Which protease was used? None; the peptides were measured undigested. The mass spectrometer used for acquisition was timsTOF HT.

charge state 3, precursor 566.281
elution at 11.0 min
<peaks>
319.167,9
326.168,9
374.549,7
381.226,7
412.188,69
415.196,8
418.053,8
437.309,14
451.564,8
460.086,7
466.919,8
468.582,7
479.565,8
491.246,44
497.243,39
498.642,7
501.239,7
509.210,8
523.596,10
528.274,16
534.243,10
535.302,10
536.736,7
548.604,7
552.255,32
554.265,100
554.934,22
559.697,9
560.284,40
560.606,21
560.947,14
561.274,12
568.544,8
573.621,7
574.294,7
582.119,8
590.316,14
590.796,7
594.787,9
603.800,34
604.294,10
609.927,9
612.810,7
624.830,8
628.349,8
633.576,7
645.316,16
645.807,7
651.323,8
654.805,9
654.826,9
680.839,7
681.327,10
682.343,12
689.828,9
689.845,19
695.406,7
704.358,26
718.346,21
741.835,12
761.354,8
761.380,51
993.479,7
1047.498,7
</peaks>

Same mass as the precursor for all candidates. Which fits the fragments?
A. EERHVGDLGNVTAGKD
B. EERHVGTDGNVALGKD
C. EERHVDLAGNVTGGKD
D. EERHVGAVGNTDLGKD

Final answer: A, EERHVGDLGNVTAGKD.

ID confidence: 0.99
Identified fragments: [(319.167, "y3"), (326.168, "b5++"), (412.188, "b7++"), (415.196, "b3"), (491.246, "y5"), (497.243, "b9++"), (534.243, "b4-H2O"), (552.255, "b4"), (554.265, "b10++"), (560.284, "precursor-H2O+++"), (560.606, "precursor-NH3+++"), (590.316, "y6"), (594.787, "b11-H2O++"), (603.800, "b11++"), (645.316, "b12-H2O++"), (645.807, "b12-NH3++"), (651.323, "b5"), (680.839, "b13-H2O++"), (681.327, "b13-NH3++"), (689.845, "b13++"), (704.358, "y7"), (718.346, "b14++"), (761.380, "y8"), (993.479, "b9")]